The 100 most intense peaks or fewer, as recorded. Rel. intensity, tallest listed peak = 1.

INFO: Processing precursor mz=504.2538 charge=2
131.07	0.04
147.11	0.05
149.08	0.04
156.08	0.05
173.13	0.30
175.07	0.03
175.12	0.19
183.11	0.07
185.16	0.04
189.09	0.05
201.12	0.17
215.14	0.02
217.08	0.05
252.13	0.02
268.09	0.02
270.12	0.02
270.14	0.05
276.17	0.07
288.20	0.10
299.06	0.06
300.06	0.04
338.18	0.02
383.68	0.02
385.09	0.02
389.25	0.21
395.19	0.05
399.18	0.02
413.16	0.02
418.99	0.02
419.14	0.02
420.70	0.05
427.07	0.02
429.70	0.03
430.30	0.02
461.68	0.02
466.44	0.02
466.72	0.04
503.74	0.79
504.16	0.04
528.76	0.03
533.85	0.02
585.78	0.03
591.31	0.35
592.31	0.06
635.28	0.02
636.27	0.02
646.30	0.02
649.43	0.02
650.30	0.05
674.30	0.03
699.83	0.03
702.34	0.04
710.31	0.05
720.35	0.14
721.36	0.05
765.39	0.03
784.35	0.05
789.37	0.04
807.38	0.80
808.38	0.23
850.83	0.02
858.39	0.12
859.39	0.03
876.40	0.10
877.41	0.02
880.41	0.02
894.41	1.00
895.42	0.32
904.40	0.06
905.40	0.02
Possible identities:
  ISSESDLTR: confident, 99%
PTMs: none
Theoretical neutral mass: 1006.4931 Da
Mass error: -0.1 ppm
Share of listed intensity explained: 66%
Backbone bonds with an ion: 7 of 8
Observed mass: 1006.493 Da
Order not shown by the fragments: S5-D6
What each peak is: a2+ (173.13) | SS internal (175.07) | y1+ (175.12) | b2-H2O+ (183.11) | SE-CO internal (189.09) | b2+ (201.12) | LT internal (215.14) | SE internal (217.08) | b3-H2O+ (270.14) | y2+ (276.17) | y3+ (389.25) | y7-H2O++ (395.19) | b4-H2O+ (399.18) | SESD internal (419.14) | y5+ (591.31) | y5+ iso1 (592.31) | y6-H2O+ (702.34) | y6+ (720.35) | y6+ iso1 (721.36) | y7-H2O+ (789.37) | y7+ (807.38) | y7+ iso1 (808.38) | y8-H2O+ (876.40) | y8-H2O+ iso1 (877.41) | y8+ (894.41) | y8+ iso1 (895.42)

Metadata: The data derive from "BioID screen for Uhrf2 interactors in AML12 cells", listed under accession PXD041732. organism=Mus musculus. Sample details: strain: AML12; material: hepatocyte cell line cells; genotype: doxycycline-inducible Uhrf2-BioID; treatment: doxycycline + MG-132; dose: doxycycline 10 ug/ml, MG-132 5 uM; medium: DMEM, 10% FBS, 1% penicillin/streptomycin, 50 uM biotin; extract: streptavidin pull-down of biotinylated proteins. Protease: trypsin. Instrument for these spectra: Q Exactive HF.